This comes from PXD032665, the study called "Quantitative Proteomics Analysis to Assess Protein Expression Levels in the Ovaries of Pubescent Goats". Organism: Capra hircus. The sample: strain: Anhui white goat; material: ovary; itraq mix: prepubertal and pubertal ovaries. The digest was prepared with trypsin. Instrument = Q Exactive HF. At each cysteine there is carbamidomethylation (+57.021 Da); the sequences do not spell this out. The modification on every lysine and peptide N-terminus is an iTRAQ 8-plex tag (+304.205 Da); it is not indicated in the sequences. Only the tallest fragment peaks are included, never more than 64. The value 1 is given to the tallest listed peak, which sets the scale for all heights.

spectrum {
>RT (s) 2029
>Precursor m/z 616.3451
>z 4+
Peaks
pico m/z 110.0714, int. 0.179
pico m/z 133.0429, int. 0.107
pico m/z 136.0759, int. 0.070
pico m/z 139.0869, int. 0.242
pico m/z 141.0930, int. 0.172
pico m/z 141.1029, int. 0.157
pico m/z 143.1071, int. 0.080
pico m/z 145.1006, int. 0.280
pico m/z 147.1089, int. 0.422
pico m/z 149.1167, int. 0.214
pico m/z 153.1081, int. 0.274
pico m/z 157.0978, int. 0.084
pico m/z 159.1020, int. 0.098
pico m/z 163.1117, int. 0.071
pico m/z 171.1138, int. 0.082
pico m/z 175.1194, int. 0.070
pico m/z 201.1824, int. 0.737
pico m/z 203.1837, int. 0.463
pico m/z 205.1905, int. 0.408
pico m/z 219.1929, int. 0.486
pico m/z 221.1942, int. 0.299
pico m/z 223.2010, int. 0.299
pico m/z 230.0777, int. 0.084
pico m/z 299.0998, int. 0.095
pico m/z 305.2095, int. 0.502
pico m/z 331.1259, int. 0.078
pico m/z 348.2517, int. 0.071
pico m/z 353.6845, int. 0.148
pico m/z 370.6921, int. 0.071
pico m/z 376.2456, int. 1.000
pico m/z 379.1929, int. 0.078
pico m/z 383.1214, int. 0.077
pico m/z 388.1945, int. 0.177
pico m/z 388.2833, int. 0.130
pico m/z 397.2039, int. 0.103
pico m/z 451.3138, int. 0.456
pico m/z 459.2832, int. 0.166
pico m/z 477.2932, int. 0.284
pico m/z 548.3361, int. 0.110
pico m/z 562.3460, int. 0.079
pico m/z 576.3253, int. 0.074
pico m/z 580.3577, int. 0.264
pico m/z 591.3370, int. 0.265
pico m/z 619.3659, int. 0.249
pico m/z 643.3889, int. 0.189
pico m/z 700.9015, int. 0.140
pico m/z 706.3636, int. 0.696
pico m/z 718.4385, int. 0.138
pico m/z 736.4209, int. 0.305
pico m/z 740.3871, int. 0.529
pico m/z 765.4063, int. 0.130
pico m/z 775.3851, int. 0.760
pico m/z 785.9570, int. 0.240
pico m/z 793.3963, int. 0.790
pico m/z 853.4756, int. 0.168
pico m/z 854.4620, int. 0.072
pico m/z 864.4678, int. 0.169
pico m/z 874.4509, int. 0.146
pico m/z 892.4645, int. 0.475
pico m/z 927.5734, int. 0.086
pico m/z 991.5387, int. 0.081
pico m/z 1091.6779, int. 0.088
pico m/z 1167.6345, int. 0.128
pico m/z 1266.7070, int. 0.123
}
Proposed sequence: ATNDSVVADKICEK, high
PTMs: only the fixed ones
Calculated monoisotopic mass: 2461.3615 Da
Precursor error: -4.1 ppm
Cleavages seen: 13 of 13
Observed mass: 2461.351 Da
Matched peaks: y1 451.3138; y2 580.3577; y3 740.3871; y4 853.4756; y5^2+ 643.3889; y6^2+ 700.9015; y7^2+ 736.4209; y8^2+ 785.9570; b1 376.2456; b2 477.2932; b3 591.3370; b4 706.3636; b5 793.3963; b6 892.4645; b7 991.5387; y2-H2O 562.3460; b2-H2O 459.2832; b5-H2O 775.3851; b6-H2O 874.4509; a1 348.2517; a6 864.4678; VA internal 171.1138; ND internal 230.0777; TND internal 331.1259; ADK internal 619.3659; VADK internal 718.4385; C(cam) immonium 133.0429; tag ion 305.2095